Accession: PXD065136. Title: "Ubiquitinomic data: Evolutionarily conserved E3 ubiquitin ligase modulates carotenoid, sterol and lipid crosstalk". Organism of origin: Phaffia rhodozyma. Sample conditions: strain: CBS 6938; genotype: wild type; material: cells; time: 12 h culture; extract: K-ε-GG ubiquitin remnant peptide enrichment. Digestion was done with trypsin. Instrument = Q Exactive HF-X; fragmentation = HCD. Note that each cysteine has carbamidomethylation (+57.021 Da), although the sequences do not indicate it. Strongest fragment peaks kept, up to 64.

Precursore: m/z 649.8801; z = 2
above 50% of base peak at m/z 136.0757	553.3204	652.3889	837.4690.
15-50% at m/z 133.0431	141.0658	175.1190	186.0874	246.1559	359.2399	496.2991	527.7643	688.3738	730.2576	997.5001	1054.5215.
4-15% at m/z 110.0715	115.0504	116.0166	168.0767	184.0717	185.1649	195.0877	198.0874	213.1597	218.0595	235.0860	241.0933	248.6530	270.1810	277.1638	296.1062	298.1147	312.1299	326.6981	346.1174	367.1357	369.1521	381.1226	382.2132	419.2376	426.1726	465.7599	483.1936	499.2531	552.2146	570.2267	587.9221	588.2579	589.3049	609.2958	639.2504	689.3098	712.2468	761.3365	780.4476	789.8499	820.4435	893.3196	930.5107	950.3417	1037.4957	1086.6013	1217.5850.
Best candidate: VLGVK(gg)VTNAGAR
P(correct): 99%
Alternative assignments: nothing close
Modifications: a diglycine remnant of ubiquitin on K5
Formula: C55H99N19O17
Monoisotopic mass: 1297.7466 Da
Explained intensity: 16%
Protein match: 60s ribosomal protein l32 (A0A0F7SUB6)
Residues: 112-123
Species: Phaffia rhodozyma
Observed mass: 1297.746 Da
Order not fixed by the main ion series: V1-L2, T7-G10
Peak labels:
* 175.12 = y1
* 246.16 = y2
* 589.30 = y6
* 688.37 = y7
* 930.51 = y8
* 465.76 = y8++
* 1086.60 = y10
* 213.16 = b2
* 270.18 = b3
* 185.16 = a2